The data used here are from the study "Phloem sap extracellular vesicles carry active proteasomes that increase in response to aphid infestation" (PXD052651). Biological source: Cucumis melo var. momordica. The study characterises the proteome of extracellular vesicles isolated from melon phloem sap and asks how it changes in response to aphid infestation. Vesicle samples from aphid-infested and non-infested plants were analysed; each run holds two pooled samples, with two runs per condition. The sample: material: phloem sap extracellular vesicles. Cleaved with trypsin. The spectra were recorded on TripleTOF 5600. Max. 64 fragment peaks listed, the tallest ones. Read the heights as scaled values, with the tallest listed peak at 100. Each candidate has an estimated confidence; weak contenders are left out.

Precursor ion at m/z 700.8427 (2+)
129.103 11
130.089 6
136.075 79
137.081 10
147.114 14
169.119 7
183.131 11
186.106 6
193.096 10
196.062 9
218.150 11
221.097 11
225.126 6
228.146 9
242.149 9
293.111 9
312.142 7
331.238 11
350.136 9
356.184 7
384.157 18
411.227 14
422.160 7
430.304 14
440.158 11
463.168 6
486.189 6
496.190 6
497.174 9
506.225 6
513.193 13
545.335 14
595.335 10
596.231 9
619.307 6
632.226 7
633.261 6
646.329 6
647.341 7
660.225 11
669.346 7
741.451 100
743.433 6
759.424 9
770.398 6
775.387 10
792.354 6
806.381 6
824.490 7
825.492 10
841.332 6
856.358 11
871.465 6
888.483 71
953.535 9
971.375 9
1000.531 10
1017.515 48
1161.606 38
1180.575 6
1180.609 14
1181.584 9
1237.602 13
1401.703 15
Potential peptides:
1) YGYEM(ox)PVDVLAK (firm, 99%)
Modifications: oxidation on M5 | Molecular formula: C64H97N13O20S | Monoisotopic mass: 1399.6694 Da | Precursor mass error: +1.1 ppm | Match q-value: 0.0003 | Organism: Cucumis melo | Precursor neutral mass: 1399.671 Da | Order not shown by the fragments: P6-V7
Ions assigned: 129.10 (y1-H2O); 130.09 (y1-NH3); 136.08 (immonium Y); 147.11 (y1); 193.10 (a2); 218.15 (y2); 293.11 (internal YE); 331.24 (y3); 350.14 (internal GYE); 384.16 (b3); 430.30 (y4); 513.19 (b4); 545.34 (y5); 596.23 (b5-CH4SO); 619.31 (y11^2); 660.23 (b5); 741.45 (y7); 792.35 (b7-CH4SO); 824.49 (y8-CH4SO); 856.36 (b7); 871.47 (y8-NH3); 888.48 (y8); 953.54 (y9-CH4SO); 971.38 (b8); 1017.52 (y9); 1180.58 (y10); 1237.60 (y11)